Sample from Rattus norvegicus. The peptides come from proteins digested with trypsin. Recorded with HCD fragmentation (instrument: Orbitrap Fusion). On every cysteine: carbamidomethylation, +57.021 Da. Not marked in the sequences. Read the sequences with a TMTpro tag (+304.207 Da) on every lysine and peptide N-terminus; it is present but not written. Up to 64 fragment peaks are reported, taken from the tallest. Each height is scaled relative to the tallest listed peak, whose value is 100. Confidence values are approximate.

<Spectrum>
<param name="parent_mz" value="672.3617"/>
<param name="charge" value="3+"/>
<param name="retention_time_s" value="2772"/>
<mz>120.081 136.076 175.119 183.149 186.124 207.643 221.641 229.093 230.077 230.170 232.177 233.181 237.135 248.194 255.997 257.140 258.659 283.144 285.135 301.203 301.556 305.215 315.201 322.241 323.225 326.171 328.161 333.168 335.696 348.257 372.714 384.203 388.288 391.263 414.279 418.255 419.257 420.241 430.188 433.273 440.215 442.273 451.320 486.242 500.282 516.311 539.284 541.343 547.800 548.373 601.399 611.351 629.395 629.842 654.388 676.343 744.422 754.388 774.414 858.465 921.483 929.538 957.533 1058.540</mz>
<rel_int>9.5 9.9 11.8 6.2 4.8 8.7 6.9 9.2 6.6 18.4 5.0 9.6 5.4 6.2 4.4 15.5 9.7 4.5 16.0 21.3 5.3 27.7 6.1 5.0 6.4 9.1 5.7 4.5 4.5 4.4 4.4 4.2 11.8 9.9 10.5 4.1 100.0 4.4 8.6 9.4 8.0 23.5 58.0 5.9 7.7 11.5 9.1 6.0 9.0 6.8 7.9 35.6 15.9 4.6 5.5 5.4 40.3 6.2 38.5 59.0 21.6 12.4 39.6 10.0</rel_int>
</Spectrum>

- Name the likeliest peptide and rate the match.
  NPIDNVHFYCK
Assignment confidence: secure

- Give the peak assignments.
  immonium F at 120.08, immonium Y at 136.08, int(DN) at 230.08, int(VH) at 237.14, int(HF-CO) at 257.14, int(HF) at 285.14, tag ion at 305.22, int(PID) at 326.17, int(VHF) at 384.20, a1 at 391.26, b1 at 419.26, int(PIDN) at 440.22, y1 at 451.32, b2 at 516.31, b7-NH3^2 at 539.28, b7^2 at 547.80, a3 at 601.40, y2 at 611.35, b3 at 629.40, int(PIDNVH) at 676.34, b4 at 744.42, y3 at 774.41, b5 at 858.47, y4 at 921.48, a6 at 929.54, b6 at 957.53, y5 at 1058.54

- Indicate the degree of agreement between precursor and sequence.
  Referenced to the computed m/z of 672.3603, the error is +2.0 ppm.

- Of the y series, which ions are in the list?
  y1, y2, y3, y4 and y5.